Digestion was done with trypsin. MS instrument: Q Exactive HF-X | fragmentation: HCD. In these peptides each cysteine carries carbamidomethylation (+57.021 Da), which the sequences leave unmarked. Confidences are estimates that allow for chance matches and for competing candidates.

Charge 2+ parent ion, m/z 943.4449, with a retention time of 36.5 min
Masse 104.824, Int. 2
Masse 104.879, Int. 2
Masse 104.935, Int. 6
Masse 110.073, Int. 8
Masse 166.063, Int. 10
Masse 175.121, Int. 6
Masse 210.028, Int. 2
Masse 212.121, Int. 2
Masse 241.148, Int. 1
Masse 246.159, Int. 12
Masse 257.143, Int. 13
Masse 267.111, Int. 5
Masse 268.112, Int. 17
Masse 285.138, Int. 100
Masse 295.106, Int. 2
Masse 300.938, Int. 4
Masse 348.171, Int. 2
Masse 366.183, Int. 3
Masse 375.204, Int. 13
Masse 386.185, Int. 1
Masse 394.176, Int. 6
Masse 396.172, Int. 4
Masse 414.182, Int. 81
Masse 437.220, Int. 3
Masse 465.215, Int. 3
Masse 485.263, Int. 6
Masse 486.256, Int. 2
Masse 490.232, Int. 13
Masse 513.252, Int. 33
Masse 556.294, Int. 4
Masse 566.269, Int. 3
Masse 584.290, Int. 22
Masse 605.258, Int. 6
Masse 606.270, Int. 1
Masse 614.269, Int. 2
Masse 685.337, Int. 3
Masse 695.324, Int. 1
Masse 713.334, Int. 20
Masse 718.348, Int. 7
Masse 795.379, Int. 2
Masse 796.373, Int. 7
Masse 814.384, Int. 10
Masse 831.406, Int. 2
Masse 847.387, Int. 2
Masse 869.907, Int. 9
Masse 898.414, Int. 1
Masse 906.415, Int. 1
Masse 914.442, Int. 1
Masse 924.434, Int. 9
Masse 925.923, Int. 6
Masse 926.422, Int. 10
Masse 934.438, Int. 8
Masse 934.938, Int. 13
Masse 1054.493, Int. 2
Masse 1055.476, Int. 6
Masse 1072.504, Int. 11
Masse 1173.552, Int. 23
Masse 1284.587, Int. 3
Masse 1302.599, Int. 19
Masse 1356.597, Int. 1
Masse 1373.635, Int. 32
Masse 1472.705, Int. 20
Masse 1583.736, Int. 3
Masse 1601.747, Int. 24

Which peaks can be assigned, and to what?
* 175.121 = y1
* 246.159 = y2
* 375.204 = y3
* 490.232 = y4
* 605.258 = y5
* 718.348 = y6
* 847.387 = y7
* 1072.504 = y9
* 1173.552 = y10
* 1302.599 = y11
* 1373.635 = y12
* 1472.705 = y13
* 1601.747 = y14
* 869.907 = y15^2
* 285.138 = b2
* 414.182 = b3
* 513.252 = b4
* 584.290 = b5
* 713.334 = b6
* 814.384 = b7
* 1054.493 = y9-18
* 1055.476 = y9-17
* 1284.587 = y11-18
* 1356.597 = y12-17
* 1583.736 = y14-18
* 396.172 = b3-18
* 695.324 = b6-18
* 796.373 = b7-18
* 924.434 = b8-18
* 257.143 = a2
* 386.185 = a3
* 556.294 = a5
* 685.337 = a6
* 934.438 = precursor-18^2
* 934.938 = precursor-17^2
* 267.111 = internal HE
* 348.171 = internal HEV-18
* 366.183 = internal HEV
* 437.220 = internal HEVA
* 110.073 = Imm-H

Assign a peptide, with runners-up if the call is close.
FHEVAETQPELDDEAR - 0.99

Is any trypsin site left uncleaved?
The peptide contains none.